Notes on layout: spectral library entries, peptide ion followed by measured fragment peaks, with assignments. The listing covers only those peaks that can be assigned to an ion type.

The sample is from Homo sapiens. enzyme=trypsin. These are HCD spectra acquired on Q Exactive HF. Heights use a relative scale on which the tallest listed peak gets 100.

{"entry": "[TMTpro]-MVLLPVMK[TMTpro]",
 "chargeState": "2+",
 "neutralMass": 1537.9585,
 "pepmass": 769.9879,
 "mass_to_charge": [169.134, 197.129, 213.160, 305.215, 326.244, 408.260, 436.255, 451.321, 507.330, 535.324, 582.362, 620.414, 648.409, 681.428, 733.497, 761.493, 778.483, 858.547, 891.567, 957.611, 1004.652, 1088.652, 1103.719],
 "abundance": [2, 2, 1, 14, 1, 12, 51, 29, 7, 54, 27, 6, 75, 4, 8, 61, 100, 2, 16, 6, 9, 3, 6],
 "assignment": ["internal PV-CO", "internal PV", "internal VL", "intact tag", "internal VLL", "a1", "b1", "y1", "a2", "b2", "y2", "a3", "b3", "y3", "a4", "b4", "y4", "b5", "y5", "b6", "y6", "b7", "y7"]}
How sure: 99%

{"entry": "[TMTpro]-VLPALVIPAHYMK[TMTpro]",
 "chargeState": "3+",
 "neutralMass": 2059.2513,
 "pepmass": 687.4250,
 "mass_to_charge": [110.072, 169.097, 209.103, 273.134, 282.181, 301.130, 305.214, 306.156, 376.288, 381.250, 404.283, 441.745, 451.320, 469.220, 477.263, 494.334, 517.367, 525.790, 582.362, 600.260, 657.461, 685.457, 745.425, 770.546, 798.541, 882.483, 897.610, 953.519, 1010.693, 1050.573, 1163.655, 1164.656, 1178.780],
 "abundance": [68, 6, 5, 8, 11, 13, 14, 18, 14, 11, 65, 18, 63, 11, 5, 7, 91, 14, 79, 7, 5, 100, 84, 10, 100, 23, 67, 8, 19, 56, 5, 5, 5],
 "assignment": ["imm H", "internal PA", "internal AH", "internal HY-CO", "internal LPA", "internal HY", "intact tag", "internal PAH", "a1", "internal PALV", "b1", "y4²⁺", "y1", "internal PAHY", "y5²⁺", "internal PALVI", "b2", "y6²⁺", "y2", "internal PAHYM", "a4", "b4", "y3", "a5", "b5", "y4", "b6", "y5", "b7", "y6", "y7", "y7+i", "b9"]}
How sure: 99%